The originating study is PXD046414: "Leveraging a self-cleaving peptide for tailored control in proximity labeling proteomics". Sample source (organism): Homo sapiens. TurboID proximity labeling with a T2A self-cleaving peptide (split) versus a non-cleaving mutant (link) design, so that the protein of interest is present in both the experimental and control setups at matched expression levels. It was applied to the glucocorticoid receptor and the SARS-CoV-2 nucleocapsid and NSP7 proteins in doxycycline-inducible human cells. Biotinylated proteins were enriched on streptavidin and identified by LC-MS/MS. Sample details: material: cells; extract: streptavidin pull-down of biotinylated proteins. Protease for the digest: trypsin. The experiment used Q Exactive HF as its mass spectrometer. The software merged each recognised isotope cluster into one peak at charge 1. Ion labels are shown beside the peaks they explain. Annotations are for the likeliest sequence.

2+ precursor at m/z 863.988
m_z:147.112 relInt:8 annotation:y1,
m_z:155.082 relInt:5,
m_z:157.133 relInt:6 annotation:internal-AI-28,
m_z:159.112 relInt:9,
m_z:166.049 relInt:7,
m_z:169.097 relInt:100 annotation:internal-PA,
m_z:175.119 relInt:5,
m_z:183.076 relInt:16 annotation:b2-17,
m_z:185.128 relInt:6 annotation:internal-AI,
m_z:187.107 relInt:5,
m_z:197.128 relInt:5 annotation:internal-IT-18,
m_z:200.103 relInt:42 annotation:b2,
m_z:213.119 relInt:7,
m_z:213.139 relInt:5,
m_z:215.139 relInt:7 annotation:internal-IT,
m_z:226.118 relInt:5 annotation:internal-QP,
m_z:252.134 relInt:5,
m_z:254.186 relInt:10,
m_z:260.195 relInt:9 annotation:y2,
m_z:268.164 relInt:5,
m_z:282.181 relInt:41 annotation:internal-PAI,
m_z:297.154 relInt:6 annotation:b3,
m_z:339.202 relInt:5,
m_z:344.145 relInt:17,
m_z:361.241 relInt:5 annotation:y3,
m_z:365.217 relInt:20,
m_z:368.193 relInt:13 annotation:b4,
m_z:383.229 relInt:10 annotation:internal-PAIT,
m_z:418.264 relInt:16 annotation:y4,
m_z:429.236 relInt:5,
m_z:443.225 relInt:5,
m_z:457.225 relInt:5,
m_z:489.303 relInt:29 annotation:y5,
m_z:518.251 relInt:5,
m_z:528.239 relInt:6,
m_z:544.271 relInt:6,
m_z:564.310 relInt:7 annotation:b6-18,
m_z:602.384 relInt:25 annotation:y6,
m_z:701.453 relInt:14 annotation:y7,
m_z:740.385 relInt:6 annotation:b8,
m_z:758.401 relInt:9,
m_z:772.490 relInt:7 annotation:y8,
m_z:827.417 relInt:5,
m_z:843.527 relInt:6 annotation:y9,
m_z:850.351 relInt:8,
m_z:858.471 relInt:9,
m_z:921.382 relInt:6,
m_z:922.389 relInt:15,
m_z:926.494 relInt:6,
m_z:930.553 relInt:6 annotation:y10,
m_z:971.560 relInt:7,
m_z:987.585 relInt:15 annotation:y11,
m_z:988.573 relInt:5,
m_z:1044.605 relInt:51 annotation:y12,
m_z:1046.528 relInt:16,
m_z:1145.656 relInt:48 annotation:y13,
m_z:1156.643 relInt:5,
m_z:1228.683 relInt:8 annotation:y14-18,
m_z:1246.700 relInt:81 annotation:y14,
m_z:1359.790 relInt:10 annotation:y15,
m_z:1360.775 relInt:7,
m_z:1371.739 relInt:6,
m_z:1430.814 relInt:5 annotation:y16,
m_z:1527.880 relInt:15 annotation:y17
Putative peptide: AQPAITTGGSAAVLAGTIK
Estimated confidence: 99%
Formula: C75H131N21O25; Calculated monoisotopic mass: 1725.9625 Da; Explained intensity: 72%; Bond coverage: 17 of 18; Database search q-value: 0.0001; Source protein: E1A-binding protein p400 (EP400, Q96L91); Neutral mass: 1725.961 Da